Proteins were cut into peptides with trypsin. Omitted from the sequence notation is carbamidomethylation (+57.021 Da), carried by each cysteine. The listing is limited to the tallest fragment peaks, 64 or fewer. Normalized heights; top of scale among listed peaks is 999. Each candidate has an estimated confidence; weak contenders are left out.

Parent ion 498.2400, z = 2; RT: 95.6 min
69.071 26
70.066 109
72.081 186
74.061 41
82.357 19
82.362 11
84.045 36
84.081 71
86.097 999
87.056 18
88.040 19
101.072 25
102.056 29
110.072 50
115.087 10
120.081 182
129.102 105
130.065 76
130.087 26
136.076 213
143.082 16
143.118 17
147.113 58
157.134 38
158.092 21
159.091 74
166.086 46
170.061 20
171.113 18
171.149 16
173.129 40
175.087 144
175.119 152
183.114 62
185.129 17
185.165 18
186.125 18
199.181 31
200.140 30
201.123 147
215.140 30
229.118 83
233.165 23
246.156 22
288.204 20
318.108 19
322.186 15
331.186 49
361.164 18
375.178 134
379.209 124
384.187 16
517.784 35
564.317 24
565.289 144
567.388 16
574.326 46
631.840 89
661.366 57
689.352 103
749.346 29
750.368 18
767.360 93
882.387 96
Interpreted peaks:
86.097 immonium L/I
120.081 immonium F
175.119 y1
201.123 a2
565.289 y4
379.209 y3
882.387 y6
767.360 y5
229.118 b2
159.091 immonium W
158.092 y1-NH3
88.040 immonium D
318.108 internal DW(+15.99)
384.187 y5²⁺
322.186 y2
Best hit: IDW(+15.99)WGFR (confidence 0.90)
Modified residues: oxidation on W3 | Calculated mass: 994.4661 Da | Taxon: Homo sapiens | Residues whose order the peaks leave open: none